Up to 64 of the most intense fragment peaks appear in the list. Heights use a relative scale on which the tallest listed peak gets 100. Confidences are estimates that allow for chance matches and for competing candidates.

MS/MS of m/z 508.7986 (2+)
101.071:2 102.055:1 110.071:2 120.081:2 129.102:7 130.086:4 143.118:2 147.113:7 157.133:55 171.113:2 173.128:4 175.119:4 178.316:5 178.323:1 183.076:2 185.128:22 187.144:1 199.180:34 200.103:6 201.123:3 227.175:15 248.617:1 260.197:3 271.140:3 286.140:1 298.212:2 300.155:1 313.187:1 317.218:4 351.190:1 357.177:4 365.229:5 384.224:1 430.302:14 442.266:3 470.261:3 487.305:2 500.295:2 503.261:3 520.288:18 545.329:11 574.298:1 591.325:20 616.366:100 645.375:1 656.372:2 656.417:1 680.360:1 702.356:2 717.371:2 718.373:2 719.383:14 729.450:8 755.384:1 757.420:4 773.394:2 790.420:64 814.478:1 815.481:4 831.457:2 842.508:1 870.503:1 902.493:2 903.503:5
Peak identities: 101.071 [immonium Q] | 120.081 [immonium F] | 175.119 [y1] | 199.180 [a2] | 227.175 [b2] | 271.140 [int(AQA)] | 298.212 [b3] | 313.187 [int(IAQ)] | 351.190 [y6-H2O 2+] | 384.224 [int(IAQA)] | 503.261 [y4-NH3] | 520.288 [y4] | 574.298 [y5-NH3] | 591.325 [y5] | 702.356 [y6-NH3] | 719.383 [y6] | 773.394 [y7-NH3] | 790.420 [y7] | 903.503 [y8]
Match: LIAQAPTFR
ID confidence: firm, 99%
Formula: C47H77N13O12 | Theoretical neutral mass: 1015.5815 Da | Error: +1.2 ppm | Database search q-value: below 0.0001 | Residues whose order the peaks leave open: P6-F8

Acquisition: Conditions of this sample: organism: Homo sapiens; method: Orbitrap Fusion Lumos, trypsin digest, EThcD. Digestion protease: trypsin. Fragmentation = HCD.